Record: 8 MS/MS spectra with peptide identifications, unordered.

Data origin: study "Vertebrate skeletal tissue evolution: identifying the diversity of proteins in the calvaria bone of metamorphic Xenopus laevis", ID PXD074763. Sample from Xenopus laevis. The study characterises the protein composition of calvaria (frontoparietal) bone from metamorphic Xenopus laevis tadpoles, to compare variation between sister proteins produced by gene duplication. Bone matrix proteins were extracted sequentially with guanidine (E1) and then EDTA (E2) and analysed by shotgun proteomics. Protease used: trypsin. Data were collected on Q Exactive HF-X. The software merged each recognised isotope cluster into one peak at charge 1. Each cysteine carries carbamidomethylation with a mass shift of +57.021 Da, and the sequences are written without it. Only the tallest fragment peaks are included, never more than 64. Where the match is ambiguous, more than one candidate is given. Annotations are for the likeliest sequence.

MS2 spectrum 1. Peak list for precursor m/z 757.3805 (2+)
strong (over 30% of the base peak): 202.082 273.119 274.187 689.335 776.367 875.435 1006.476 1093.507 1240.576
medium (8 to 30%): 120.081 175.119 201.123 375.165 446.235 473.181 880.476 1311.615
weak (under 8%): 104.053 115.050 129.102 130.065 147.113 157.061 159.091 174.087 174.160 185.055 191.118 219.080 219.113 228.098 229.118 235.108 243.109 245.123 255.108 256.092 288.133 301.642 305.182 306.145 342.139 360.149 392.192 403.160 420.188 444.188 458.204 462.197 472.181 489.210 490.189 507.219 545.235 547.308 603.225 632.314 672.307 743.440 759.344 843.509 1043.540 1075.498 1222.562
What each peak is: imm(F) (120.081), y1-H2O (129.102), y1 (147.113), a2 (201.123), b2 (229.118), y3 (305.182), y5 (547.308), y8 (880.476), y9 (1043.540)
First choice: DINQYSFVLEGTK (good)
Bonds covered: 6 of 12
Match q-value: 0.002
Order not fixed by the main ion series: D1-I2, N3-Q4, S6-V8, L9-E10, G11-T12

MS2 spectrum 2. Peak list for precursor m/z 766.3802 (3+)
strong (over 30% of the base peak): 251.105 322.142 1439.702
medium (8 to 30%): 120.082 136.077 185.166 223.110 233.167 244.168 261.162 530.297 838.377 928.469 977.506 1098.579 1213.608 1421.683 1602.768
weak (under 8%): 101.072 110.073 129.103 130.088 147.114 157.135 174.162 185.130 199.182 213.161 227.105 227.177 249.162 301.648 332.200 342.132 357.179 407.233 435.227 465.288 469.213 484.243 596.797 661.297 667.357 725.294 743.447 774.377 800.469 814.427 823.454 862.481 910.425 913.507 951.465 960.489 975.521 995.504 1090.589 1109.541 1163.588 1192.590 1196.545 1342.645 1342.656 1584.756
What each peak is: imm(Q) (101.072), imm(H) (110.073), imm(F) (120.082), y1-H2O (129.103), y1-NH3 (130.088), imm(Y) (136.077), y1 (147.114), int. AI-CO (157.135), int. AI (185.130), a2 (223.110), int. PE (227.105), int. IF-CO (233.167), y2 (244.168), b2 (251.105), int. IF (261.162), b3 (322.142), int. AIF (332.200), int. PED (342.132), a4 (407.233), b4 (435.227), y5 (530.297), y6 (667.357), y7 (814.427), y8 (928.469), y10 (1098.579), y11 (1213.608), y12 (1342.645), y13-H2O (1421.683), y13 (1439.702), y14-H2O (1584.756), y14 (1602.768)
First choice: SYAIFLYPEDGLNFHGTQPK (firm)
Bonds covered: 14 of 19
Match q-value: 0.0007
Order not fixed by the main ion series: S1-Y2, F5-L6, G11-L12, G16-Q18

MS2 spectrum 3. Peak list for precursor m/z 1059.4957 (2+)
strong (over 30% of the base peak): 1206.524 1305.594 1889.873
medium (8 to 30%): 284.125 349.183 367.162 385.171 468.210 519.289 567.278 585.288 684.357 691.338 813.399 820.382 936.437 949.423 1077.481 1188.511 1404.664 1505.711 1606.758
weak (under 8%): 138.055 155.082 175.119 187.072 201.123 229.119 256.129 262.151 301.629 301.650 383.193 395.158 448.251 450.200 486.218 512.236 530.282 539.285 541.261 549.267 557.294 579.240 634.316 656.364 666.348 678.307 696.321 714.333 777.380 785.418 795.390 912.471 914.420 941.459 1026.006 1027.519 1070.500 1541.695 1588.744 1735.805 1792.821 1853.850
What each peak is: int. PG (155.082), y1 (175.119), int. GE (187.072), a2 (201.123), b2 (229.119), y2 (262.151), int. EPG (284.125), y3 (349.183), b4 (383.193), int. PGET (385.171), y4 (448.251), int. VEQE (486.218), b5 (512.236), y5 (519.289), int. PGETTV (585.288), y6 (634.316), y7 (691.338), b7-H2O (696.321), b7 (714.333), b8-H2O (795.390), b8 (813.399), y8 (820.382), b9 (912.471), y18-H2O^2+ (936.437), y9 (949.423), y10 (1077.481), y11-H2O (1188.511), y11 (1206.524), y12 (1305.594), y13 (1404.664), y14 (1505.711), y15-H2O (1588.744), y15 (1606.758), y16 (1735.805), y17 (1792.821), y18 (1889.873)
First choice: VEPGETTVVEQEEGDAVSSR (firm)
Bonds covered: 18 of 19
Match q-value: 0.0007
Order not fixed by the main ion series: V1-E2

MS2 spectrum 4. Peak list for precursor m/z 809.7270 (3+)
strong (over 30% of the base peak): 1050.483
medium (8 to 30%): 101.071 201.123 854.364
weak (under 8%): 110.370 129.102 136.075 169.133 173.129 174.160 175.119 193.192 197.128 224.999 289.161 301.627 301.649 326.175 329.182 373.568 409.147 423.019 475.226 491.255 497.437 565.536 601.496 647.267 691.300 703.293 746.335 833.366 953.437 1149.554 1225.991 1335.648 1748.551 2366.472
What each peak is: imm(Q) (101.071), imm(Y) (136.075), int. VP-CO (169.133), a2 (173.129), y1 (175.119), int. VP (197.128), b2 (201.123), y3 (289.161), b3 (329.182), y5 (475.226), y7 (691.300), y8 (854.364), y9 (953.437), y10 (1050.483), y11 (1149.554), y13 (1335.648)
First choice: SLQPDTSYTVSVVPVYSEGEGGR (firm)
Bonds covered: 11 of 22
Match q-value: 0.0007
Order not fixed by the main ion series: S1-L2, P4-V10, S11-V12, S17-E18, G19-E20

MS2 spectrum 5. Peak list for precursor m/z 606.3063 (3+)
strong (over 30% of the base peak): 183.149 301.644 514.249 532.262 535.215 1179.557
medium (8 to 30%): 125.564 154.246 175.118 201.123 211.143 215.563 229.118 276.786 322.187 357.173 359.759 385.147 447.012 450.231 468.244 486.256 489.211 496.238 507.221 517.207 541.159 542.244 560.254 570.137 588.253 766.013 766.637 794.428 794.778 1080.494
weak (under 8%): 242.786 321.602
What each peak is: y1 (175.118), a2 (201.123), b2 (229.118), y2 (322.187), b3 (357.173), y8 (1080.494), y9 (1179.557)
First choice: VEQAPIVDIMFHDFR (good)
Bonds covered: 6 of 14
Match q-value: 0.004
Order not fixed by the main ion series: V1-E2, A4-I6, D8-D13

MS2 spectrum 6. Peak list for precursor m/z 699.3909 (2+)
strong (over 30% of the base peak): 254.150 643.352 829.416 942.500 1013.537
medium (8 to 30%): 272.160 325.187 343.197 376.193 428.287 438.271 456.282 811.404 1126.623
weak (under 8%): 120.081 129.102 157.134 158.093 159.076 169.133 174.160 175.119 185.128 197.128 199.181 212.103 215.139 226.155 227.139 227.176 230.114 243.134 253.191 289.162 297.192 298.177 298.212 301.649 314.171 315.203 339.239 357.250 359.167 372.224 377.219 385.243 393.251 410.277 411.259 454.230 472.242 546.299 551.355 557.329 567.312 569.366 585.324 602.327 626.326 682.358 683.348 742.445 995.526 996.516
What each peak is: int. IA-CO (157.134), y1-NH3 (158.093), b2 (159.076), y1 (175.119), int. IA (185.128), int. TL-H2O (197.128), int. LI-CO (199.181), int. GPG (212.103), int. TL (215.139), int. LI (227.176), int. IE (243.134), b3-H2O (254.150), b3 (272.160), y2 (289.162), int. LIA (298.212), int. AIE (314.171), int. GPGI (325.187), a4 (357.250), y3-NH3 (359.167), y3 (376.193), b4 (385.243), a5 (428.287), b5-H2O (438.271), b5 (456.282), y5 (546.299), b6-H2O (551.355), b6 (569.366), y6-NH3 (626.326), y6 (643.352), y7-H2O (682.358), y7-NH3 (683.348), y8-H2O (811.404), y8 (829.416), y9 (942.500), y10-H2O (995.526), y10-NH3 (996.516), y10 (1013.537), y11 (1126.623)
First choice: GTLIAIEGPGISNR (firm)
Bonds covered: 10 of 13
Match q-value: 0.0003
Order not fixed by the main ion series: G1-T2, E7-G8, G10-I11

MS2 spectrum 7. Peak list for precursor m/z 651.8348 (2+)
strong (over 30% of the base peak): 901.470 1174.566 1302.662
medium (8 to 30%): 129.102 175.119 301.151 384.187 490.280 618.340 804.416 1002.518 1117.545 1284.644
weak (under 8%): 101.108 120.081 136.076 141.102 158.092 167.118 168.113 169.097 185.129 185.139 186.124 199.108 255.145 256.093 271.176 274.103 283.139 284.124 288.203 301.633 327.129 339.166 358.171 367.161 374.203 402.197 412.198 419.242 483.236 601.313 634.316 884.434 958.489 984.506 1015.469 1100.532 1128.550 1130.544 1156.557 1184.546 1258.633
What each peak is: a1 (101.108), y1-NH3 (158.092), b2-H2O (168.113), b2-NH3 (169.097), y1 (175.119), b2 (186.124), int. TP (199.108), int. GDT-H2O (256.093), y2-NH3 (271.176), int. GDT (274.103), b3-H2O (283.139), b3-NH3 (284.124), y2 (288.203), b3 (301.151), a4 (374.203), b4-H2O (384.187), b4 (402.197), int. PWQ (412.198), y3 (419.242), int. PWQA (483.236), y4 (490.280), y5-NH3 (601.313), y5 (618.340), y6 (804.416), b8 (884.434), y7 (901.470), y8-H2O (984.506), y8 (1002.518), b9 (1015.469), y9 (1117.545), b10 (1128.550), y10-H2O (1156.557), y10 (1174.566), precursor (1302.662)
First choice: KGDTPWQAMLR (firm)
Bonds covered: 10 of 10
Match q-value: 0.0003
Order not fixed by the main ion series: none

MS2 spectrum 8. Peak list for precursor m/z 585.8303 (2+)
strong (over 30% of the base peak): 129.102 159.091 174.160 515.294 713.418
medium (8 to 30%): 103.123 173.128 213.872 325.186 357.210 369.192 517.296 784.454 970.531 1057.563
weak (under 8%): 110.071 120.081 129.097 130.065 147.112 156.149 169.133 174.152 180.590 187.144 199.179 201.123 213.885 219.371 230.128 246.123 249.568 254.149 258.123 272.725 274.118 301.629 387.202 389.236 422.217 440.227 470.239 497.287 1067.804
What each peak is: y1-H2O (129.102), y1 (147.112), imm(W) (159.091), a2 (173.128), b2 (201.123), int. WA-CO (230.128), int. SW-CO (246.123), int. PVG (254.149), int. WA (258.123), int. SW (274.118), int. APVG (325.186), y7^2+ (357.210), b3-H2O (369.192), b3 (387.202), y3 (389.236), b4-H2O (440.227), y5 (517.296), y7 (713.418), y8 (784.454), y9 (970.531), y10 (1057.563)
First choice: ISWAPVGALEK (firm)
Bonds covered: 7 of 10
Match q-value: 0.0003
Order not fixed by the main ion series: P5-V6, G7-A8, L9-E10